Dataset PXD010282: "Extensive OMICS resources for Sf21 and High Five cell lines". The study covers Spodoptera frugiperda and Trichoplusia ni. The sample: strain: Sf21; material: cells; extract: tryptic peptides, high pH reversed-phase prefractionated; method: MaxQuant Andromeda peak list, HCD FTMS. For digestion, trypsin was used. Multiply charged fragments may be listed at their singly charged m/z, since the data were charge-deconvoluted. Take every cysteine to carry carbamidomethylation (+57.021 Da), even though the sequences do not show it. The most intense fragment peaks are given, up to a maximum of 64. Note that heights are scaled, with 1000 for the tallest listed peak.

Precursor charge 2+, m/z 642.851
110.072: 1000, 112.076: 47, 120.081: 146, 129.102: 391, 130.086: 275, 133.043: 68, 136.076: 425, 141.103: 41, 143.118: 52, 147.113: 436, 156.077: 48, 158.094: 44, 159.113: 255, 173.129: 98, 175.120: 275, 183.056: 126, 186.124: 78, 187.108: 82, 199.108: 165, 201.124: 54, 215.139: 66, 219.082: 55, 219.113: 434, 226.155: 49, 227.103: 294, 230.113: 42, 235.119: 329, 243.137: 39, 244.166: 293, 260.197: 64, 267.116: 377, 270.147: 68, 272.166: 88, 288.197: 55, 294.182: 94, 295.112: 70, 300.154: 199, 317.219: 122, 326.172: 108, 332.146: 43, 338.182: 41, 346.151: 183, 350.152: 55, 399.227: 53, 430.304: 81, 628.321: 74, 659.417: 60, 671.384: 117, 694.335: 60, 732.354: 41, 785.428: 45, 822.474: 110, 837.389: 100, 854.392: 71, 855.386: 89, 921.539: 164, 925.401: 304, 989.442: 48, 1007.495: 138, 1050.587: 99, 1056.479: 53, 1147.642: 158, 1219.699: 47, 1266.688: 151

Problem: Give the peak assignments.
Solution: [(147.113, "y1 +K"), (260.197, "y2 +I"), (317.219, "y3 +G"), (430.304, "y4 +L"), (822.474, "y7 +YTQ"), (921.539, "y8 +V"), (1050.587, "y9 +E"), (1147.642, "y10 +P"), (235.119, "b2 +HP"), (129.102, "y1-H2O"), (130.086, "y1-NH3"), (346.151, "b3-H2O"), (837.389, "b7-H2O"), (1007.495, "b9-H2O"), (199.108, "internal PE-CO"), (227.103, "internal PE"), (230.113, "internal TQ"), (326.172, "internal PEV"), (110.072, "immonium H"), (136.076, "immonium Y")]

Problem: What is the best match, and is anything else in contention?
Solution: {"HPEVYTQLGIK": "99%"}

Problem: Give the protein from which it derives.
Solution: Nuclear valosin-containing protein-like (LOC118267430, A0A2H1WAY0, Spodoptera frugiperda), residues 232 to 242.

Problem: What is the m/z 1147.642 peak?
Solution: The ion y10 gives the peak at m/z 1147.642; it corresponds to the last 10 residues (PEVYTQLGIK), charge 1+.